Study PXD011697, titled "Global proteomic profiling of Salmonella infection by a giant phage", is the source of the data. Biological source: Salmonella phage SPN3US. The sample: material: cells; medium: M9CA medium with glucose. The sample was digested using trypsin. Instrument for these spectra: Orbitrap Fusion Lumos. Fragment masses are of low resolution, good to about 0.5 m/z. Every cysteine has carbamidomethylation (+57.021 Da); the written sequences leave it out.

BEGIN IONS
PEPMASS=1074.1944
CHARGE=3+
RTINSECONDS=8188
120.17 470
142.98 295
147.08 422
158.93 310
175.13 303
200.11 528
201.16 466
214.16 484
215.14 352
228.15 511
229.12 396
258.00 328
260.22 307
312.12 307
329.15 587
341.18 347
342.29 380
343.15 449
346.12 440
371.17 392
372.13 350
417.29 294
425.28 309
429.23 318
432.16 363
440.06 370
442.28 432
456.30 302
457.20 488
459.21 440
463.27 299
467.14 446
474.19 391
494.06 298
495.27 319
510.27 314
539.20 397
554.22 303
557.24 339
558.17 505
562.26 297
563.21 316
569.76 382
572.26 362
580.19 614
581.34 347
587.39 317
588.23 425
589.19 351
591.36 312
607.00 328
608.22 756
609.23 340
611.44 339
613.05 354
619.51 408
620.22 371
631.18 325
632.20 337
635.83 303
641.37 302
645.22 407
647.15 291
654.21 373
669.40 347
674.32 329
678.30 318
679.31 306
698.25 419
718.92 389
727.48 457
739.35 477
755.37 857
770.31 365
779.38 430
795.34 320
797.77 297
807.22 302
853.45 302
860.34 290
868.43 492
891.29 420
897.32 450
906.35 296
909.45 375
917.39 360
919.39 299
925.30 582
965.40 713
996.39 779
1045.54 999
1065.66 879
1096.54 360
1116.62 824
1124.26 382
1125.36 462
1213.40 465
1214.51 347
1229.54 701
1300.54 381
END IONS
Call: AAAGSHIM[Oxidation]LGAQNVDLNLSGAFTGETSAEMLK
Probability: 99%
Chemical formula: C136H222N38O48S2 | Monoisotopic mass: 3219.5540 Da | Error: +2.3 ppm | Intensity explained: 22% | Backbone bonds with an ion: 15 of 31 | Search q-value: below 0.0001 | Precursor neutral mass: 3219.561 Da | Stretches of unproven order: G4-H6, Q12-A21, F22-T23, G24-E25, A28-M30
Assignments:
F immonium 120.17
b2 142.98
y1 147.08
b3 214.16
y2 260.22
b10++ 463.27
b6 495.27
y5 591.36
b7 608.22
b7 13C 609.23
y6 678.30
b8 755.37
y7 779.38
b9 868.43
b10 925.30
y9 965.40
b11 996.39
y11 1213.40
y11 13C 1214.51